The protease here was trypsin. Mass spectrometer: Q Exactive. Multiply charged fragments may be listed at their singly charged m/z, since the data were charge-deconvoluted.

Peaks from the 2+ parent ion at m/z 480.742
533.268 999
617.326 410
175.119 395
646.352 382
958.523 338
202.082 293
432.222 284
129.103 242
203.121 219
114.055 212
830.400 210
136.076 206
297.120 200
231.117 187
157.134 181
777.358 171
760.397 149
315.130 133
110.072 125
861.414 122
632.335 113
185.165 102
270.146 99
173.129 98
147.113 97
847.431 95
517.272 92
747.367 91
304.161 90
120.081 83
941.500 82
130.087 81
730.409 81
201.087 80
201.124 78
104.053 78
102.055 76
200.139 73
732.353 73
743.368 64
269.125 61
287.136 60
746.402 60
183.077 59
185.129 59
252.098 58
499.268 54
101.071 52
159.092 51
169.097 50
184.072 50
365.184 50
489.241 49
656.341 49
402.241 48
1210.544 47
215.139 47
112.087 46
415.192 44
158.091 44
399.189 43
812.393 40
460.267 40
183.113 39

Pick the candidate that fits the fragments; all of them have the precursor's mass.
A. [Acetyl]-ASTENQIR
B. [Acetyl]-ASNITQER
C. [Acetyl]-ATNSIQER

The answer is B. Matches (b and y ions) = 5 for A, 10 for B and 6 for C.

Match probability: 0.99
Peak annotations: imm(Q) = 101.071, imm(E) = 102.055, imm(R-17) = 112.087, b1 = 114.055, y1-17 = 158.091, y1 = 175.119, b2-18 = 183.077, internal-SN-18 = 184.072, b2 = 201.087, internal-SN = 202.082, internal-IT = 215.139, a3 = 287.136, b3-18 = 297.120, y2 = 304.161, b3 = 315.130, y3-17 = 415.192, y3 = 432.222, y4 = 533.268, y5 = 646.352, y6-17 = 743.368, y6 = 760.397, y7-17 = 830.400, y7 = 847.431